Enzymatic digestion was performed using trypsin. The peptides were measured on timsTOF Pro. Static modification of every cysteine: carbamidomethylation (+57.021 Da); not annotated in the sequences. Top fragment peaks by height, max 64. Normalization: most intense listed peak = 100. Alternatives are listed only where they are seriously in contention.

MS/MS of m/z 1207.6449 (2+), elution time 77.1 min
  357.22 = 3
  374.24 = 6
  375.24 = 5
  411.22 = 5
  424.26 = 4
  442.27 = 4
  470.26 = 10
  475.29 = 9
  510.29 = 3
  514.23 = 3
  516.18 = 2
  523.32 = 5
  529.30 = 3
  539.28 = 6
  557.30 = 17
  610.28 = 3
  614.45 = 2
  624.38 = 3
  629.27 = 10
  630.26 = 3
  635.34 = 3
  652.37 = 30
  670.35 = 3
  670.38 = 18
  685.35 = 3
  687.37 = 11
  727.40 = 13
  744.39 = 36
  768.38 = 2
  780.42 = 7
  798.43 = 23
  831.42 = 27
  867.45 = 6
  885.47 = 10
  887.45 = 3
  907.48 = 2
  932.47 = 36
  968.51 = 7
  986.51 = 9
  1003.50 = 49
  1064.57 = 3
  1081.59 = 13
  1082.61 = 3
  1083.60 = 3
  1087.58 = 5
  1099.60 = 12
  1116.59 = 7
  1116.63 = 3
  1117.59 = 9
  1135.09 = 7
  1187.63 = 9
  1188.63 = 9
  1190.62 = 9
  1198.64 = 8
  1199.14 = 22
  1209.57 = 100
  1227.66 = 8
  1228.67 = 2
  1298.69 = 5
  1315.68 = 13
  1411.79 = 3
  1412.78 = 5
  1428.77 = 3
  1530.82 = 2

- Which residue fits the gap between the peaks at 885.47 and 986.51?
  The gap amounts to 101.04; the matching residue is threonine (T) at residue mass 101.05.

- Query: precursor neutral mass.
  M = (m/z − 1.00728) × 2 = 2413.275 Da.

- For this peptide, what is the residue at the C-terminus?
  K, lysine.

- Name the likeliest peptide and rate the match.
  LQVESIGASTIQAIATSGPDTQVK
Probability correct: 0.99
Lower-ranked matches: none close

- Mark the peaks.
  y3 374.24
y4 475.29
y6 687.37
y7 744.39
y8 831.42
y9 932.47
y10 1003.50
y11 1116.59
y12 1187.63
y13 1315.68
y14 1428.77
b4 470.26
b5 557.30
b6 670.38
b7 727.40
b8 798.43
b9 885.47
b10 986.51
b11 1099.60
b12 1227.66
b13 1298.69
b5-H2O 539.28
b6-H2O 652.37
b8-H2O 780.42
b9-H2O 867.45
b10-H2O 968.51
b11-H2O 1081.59
a4 442.27
a5 529.30
p-H2O 2+ 1198.64
p-NH3 2+ 1199.14
y11 M+1 1117.59
y12 M+1 1188.63